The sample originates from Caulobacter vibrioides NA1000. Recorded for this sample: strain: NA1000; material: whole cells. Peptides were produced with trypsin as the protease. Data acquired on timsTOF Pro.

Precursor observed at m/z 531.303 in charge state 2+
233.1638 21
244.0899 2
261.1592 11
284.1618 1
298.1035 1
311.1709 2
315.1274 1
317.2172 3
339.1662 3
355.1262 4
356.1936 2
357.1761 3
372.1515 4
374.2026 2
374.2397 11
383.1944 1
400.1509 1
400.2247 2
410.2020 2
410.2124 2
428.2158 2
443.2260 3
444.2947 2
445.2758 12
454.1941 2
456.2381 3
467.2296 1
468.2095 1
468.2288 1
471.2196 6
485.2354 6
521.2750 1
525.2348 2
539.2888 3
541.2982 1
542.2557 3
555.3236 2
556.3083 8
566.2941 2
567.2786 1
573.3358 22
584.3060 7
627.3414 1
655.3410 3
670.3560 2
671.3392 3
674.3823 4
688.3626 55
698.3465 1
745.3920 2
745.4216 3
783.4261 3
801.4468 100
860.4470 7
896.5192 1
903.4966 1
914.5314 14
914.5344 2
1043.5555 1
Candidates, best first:
  FLLDQAGVAK, 0.99
Modifications: none | Formula: C49H80N12O14 | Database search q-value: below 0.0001 | Source protein: Alanine--tRNA ligase (alaS, Q9A5C1) | Organism: Caulobacter vibrioides | Precursor neutral mass: 1060.591 Da
Fragment annotation:
233.1638	a_2
261.1592	b_2
315.1274	internal-DQA
317.2172	y_3
356.1936	internal-QAGV
357.1761	internal-LDQ
374.2397	b_3
428.2158	internal-LDQA
445.2758	y_5
556.3083	y_6-NH3
573.3358	y_6
670.3560	b_6-H2O
671.3392	b_6-NH3
688.3626	b_6
745.3920	b_7
783.4261	y_8-H2O
801.4468	y_8
896.5192	y_9-H2O
914.5314	y_9
Likely also present: DGAQGLLTMR [z=2] - b_3 244.0899, b_4 372.1515, b_6 542.2557, b_7 655.3410